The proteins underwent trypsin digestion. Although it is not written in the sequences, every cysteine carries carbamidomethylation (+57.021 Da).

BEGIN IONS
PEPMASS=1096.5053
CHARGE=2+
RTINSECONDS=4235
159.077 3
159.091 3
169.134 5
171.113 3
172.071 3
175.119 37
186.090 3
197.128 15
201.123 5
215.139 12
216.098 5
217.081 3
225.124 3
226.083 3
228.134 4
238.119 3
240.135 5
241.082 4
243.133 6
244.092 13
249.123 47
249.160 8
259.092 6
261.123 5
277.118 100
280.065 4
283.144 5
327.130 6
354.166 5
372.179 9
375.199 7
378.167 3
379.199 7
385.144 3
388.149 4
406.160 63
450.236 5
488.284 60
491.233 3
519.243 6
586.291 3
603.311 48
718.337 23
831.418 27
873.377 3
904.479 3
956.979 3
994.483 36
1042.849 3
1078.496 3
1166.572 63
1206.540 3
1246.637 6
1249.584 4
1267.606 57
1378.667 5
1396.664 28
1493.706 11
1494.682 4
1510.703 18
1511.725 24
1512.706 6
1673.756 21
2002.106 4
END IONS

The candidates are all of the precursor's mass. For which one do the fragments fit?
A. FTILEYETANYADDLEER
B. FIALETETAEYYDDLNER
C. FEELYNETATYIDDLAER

Option C.

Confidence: 99%
Fragment annotation: 175.119 (y1) | 375.199 (y3) | 488.284 (y4) | 603.311 (y5) | 718.337 (y6) | 831.418 (y7) | 994.483 (y8) | 1166.572 (y10) | 1267.606 (y11) | 1396.664 (y12) | 1510.703 (y13) | 1673.756 (y14) | 277.118 (b2) | 406.160 (b3) | 519.243 (b4) | 586.291 (y5-17) | 1078.496 (y9-17) | 1378.667 (y12-18) | 388.149 (b3-18) | 249.123 (a2) | 378.167 (a3) | 215.139 (internal EL-28) | 216.098 (internal NE-28) | 225.124 (internal EL-18) | 226.083 (internal NE-18) | 241.082 (internal EE-18) | 243.133 (internal EL) | 244.092 (internal NE) | 259.092 (internal EE) | 354.166 (internal EEL-18) | 372.179 (internal EEL)